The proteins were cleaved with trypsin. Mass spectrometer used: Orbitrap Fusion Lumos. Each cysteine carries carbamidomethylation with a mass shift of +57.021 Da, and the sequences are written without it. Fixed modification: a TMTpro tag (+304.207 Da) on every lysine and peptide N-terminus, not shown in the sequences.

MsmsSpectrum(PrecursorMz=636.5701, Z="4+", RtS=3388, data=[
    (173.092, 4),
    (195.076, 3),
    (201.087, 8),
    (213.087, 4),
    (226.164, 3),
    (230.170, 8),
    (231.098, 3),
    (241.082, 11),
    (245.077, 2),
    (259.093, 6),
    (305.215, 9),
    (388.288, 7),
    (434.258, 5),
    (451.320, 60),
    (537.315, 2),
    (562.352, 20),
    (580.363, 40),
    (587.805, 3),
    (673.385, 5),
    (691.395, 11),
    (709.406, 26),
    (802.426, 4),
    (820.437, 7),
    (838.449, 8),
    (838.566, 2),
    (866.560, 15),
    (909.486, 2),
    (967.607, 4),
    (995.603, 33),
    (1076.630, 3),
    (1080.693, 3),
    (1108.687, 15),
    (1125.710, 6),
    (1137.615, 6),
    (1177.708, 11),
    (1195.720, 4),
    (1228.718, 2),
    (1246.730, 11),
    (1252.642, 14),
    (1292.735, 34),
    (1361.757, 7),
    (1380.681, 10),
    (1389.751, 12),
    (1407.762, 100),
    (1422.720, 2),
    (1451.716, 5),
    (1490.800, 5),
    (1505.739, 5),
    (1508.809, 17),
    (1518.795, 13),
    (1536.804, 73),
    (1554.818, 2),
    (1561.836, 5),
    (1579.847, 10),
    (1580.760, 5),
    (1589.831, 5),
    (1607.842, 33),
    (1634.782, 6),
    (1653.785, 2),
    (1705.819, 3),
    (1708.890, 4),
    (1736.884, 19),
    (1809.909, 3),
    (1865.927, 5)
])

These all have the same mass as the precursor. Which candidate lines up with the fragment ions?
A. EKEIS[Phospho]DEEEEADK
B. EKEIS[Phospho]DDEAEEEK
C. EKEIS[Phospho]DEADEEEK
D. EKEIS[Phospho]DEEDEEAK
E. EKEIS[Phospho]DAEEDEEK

(B)

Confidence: very high, 99%
What each peak is:
451.320 → y1
226.164 → y1²⁺
580.363 → y2
709.406 → y3
838.449 → y4
909.486 → y5
434.258 → b1
866.560 → b2
995.603 → b3
1108.687 → b4
1505.739 → b7
1634.782 → b8
1705.819 → b9
562.352 → y2-H2O
691.395 → y3-H2O
820.437 → y4-H2O
1177.708 → b5-H3PO4
1292.735 → b6-H3PO4
1407.762 → b7-H3PO4
1536.804 → b8-H3PO4
1607.842 → b9-H3PO4
1736.884 → b10-H3PO4
1865.927 → b11-H3PO4
838.566 → a2
967.607 → a3
1080.693 → a4
173.092 → EA-CO internal
201.087 → EA internal
231.098 → EE-CO internal
241.082 → EE-H2O internal
245.077 → DE internal
259.093 → EE internal
305.215 → tag ion